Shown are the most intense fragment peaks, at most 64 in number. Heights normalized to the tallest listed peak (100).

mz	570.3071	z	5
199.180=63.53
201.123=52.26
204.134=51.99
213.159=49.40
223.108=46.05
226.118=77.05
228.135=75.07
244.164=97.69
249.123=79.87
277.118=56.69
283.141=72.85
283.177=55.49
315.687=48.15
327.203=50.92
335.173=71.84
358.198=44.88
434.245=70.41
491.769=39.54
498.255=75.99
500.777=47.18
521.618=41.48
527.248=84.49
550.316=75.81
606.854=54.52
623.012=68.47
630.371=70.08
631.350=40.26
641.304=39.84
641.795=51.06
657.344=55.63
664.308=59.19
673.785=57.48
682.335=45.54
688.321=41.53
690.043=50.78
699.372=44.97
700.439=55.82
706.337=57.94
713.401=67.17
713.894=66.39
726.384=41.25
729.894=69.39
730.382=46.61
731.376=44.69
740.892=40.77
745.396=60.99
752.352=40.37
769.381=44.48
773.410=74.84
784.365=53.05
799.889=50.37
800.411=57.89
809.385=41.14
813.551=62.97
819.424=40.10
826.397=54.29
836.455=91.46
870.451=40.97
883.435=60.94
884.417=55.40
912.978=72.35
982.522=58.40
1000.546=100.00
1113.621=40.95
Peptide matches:
1) VTDRNITLSLVANPSHLEAADPVVMGK [0.90]
Chemical formula: C123H207N35O40S
Calculated mass: 2846.4960 Da
Precursor mass error: +1.1 ppm
Intensity explained: 25%
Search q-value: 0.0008
Taxon: Mus musculus
Marked peaks: 1000.546 is b9; 283.141 is internal ANP; 335.173 is y3; 434.245 is y4; 630.371 is y6; 745.396 is y7; 982.522 is b9-H2O; 606.854 is b11++; 201.123 is b2; 204.134 is y2; 315.687 is y6++; 500.777 is b9++; 699.372 is b6; 870.451 is y9-NH3; 1113.621 is b10; 491.769 is b9-H2O++

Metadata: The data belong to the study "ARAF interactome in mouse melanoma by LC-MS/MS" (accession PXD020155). The sample derives from Mus musculus. Sample conditions: strain: NRAS-mutated mouse melanoma cells; material: cultured melanoma cells; medium: HAM F-12 with 10% fetal bovine serum; extract: anti-ARAF immunoprecipitation, on-bead tryptic digest. Digested with trypsin. Instrument: Q Exactive HF-X (fragmentation by HCD).